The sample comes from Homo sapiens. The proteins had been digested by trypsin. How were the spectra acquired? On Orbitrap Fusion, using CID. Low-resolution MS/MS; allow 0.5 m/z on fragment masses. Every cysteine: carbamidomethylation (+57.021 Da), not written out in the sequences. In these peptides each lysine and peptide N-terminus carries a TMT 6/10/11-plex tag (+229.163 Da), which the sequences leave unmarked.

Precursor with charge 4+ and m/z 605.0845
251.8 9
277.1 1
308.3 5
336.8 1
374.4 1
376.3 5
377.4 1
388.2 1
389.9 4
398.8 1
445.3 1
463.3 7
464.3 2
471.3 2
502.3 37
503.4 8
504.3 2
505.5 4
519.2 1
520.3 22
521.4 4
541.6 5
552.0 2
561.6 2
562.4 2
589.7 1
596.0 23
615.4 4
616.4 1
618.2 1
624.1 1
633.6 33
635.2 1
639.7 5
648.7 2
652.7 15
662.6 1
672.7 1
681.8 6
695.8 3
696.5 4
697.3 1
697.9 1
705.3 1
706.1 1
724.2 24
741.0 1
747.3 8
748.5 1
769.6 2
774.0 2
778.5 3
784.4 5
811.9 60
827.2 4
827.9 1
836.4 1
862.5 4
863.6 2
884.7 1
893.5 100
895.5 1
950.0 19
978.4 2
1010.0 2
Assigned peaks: y1 +K at 376.3, y3 +GS at 520.3, y4 +L at 633.6, y9 2+ at 648.7, b5 at 862.5, b11 2+ at 811.9, b13 2+ +YL at 950.0, y3-H2O at 502.3, y3-H2O 2+ at 251.8, y4-H2O at 615.4, y1 isotope at 377.4, y3-H2O isotope at 503.4, y3 isotope at 521.4, y4-H2O isotope at 616.4, b5 isotope at 863.6
Peptide call: LQFEDFIDRVEYLGSK
How sure: 99%
Calculated monoisotopic mass: 2416.3044 Da
Error: +1.9 ppm
From protein: TIMELESS-interacting protein (TIPIN, Q9BVW5)
Protein positions: 118-133
Taxon: Homo sapiens
Neutral mass: 2416.309 Da